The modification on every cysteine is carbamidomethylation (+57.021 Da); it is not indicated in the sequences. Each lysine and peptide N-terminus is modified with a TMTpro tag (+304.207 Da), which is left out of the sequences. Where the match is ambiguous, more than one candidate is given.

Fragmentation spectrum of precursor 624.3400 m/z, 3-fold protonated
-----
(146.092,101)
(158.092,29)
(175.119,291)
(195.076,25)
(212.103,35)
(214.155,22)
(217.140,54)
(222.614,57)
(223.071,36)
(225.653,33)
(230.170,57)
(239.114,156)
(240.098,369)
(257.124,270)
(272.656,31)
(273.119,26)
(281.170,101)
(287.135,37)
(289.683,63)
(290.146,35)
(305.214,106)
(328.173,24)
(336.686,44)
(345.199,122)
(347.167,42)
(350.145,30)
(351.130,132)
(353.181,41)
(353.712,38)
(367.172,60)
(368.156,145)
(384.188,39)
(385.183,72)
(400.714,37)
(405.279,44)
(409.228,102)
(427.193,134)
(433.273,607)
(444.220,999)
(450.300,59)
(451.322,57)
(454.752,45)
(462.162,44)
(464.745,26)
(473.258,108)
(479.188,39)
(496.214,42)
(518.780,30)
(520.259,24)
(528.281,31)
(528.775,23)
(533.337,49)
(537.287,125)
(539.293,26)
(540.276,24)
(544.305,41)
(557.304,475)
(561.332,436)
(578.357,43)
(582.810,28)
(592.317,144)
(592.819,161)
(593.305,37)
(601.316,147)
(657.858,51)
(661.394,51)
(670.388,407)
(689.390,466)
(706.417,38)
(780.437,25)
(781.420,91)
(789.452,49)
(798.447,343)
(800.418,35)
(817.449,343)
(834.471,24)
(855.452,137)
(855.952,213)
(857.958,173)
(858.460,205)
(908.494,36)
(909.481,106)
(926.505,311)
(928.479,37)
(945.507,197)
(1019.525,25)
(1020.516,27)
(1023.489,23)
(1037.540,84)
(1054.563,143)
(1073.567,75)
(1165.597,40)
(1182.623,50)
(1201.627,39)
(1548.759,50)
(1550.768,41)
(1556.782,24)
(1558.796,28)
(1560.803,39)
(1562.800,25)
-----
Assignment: QQQQQQQILPGDR
Posterior probability: 0.99
Mods: only the fixed ones
Elemental formula: C72[13C]7H132N24[15N]2O26
Calculated mass: 1869.9982 Da
Precursor mass error: +0.0 ppm
Matched intensity: 62%
Backbone bonds with an ion: 12 of 12
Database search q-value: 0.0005
Taxon: Mus musculus
Precursor neutral mass: 1869.998 Da
Ion assignments: 175.119 [y1] | 290.146 [y2] | 347.167 [y3] | 444.220 [y4] | 222.614 [y4++] | 557.304 [y5] | 670.388 [y6] | 798.447 [y7] | 926.505 [y8] | 1054.563 [y9] | 1182.623 [y10] | 433.273 [b1] | 561.332 [b2] | 689.390 [b3] | 817.449 [b4] | 945.507 [b5] | 1073.567 [b6] | 1201.627 [b7] | 158.092 [y1-NH3] | 273.119 [y2-NH3] | 427.193 [y4-NH3] | 539.293 [y5-H2O] | 540.276 [y5-NH3] | 780.437 [y7-H2O] | 781.420 [y7-NH3] | 908.494 [y8-H2O] | 909.481 [y8-NH3] | 454.752 [y8-H2O++] | 1037.540 [y9-NH3] | 518.780 [y9-H2O++] | 1165.597 [y10-NH3] | 582.810 [y10-H2O++] | 544.305 [b2-NH3] | 800.418 [b4-NH3] | 928.479 [b5-NH3] | 405.279 [a1] | 533.337 [a2] | 661.394 [a3] | 789.452 [a4] | 257.124 [internal-QQ] | 385.183 [internal-QQQ] | 305.214 [intact tag]

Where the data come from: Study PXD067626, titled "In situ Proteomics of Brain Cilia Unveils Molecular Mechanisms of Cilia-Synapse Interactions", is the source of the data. The sample was obtained from Mus musculus. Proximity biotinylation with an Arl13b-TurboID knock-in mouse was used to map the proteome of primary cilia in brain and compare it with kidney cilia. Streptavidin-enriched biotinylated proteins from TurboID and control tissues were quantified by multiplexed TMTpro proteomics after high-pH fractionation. Recorded for this sample: extract: streptavidin-enriched biotinylated proteins; fraction: fraction 4. Enzymatic digestion was performed using trypsin. Fragmentation method: HCD.